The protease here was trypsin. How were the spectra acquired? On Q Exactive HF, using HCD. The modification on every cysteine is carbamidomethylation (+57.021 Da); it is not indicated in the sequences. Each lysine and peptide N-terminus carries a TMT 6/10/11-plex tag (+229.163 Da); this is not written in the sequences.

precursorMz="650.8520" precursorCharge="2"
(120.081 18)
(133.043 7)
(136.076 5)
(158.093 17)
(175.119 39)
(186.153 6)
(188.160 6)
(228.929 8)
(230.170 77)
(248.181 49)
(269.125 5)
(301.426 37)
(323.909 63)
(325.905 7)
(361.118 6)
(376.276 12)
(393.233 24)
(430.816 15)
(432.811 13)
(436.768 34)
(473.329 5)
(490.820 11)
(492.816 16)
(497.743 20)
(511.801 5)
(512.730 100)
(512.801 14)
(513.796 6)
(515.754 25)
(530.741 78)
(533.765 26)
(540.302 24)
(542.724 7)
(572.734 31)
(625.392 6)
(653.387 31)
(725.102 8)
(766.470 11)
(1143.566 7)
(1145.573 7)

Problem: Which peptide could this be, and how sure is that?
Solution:
#1 YFLLCAER (98%)

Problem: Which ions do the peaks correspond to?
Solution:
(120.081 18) [immonium F]
(133.043 7) [immonium C(cam)]
(136.076 5) [immonium Y]
(158.093 17) [y1-NH3]
(175.119 39) [y1]
(186.153 6) [?]
(188.160 6) [?]
(228.929 8) [?]
(230.170 77) [tag ion]
(248.181 49) [?]
(269.125 5) [?]
(301.426 37) [?]
(323.909 63) [?]
(325.905 7) [?]
(361.118 6) [?]
(376.276 12) [?]
(393.233 24) [b1]
(430.816 15) [?]
(432.811 13) [?]
(436.768 34) [?]
(473.329 5) [?]
(490.820 11) [?]
(492.816 16) [?]
(497.743 20) [?]
(511.801 5) [?]
(512.730 100) [?]
(512.801 14) [?]
(513.796 6) [?]
(515.754 25) [?]
(530.741 78) [?]
(533.765 26) [?]
(540.302 24) [b2]
(542.724 7) [?]
(572.734 31) [?]
(625.392 6) [a3]
(653.387 31) [b3]
(725.102 8) [?]
(766.470 11) [b4]
(1143.566 7) [?]
(1145.573 7) [?]

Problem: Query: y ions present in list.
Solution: y1.

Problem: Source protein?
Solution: Trafficking kinesin-binding protein 1 (Trak1, Q6PD31), residues 93 to 100 (not unique: other genes encoding it, 1).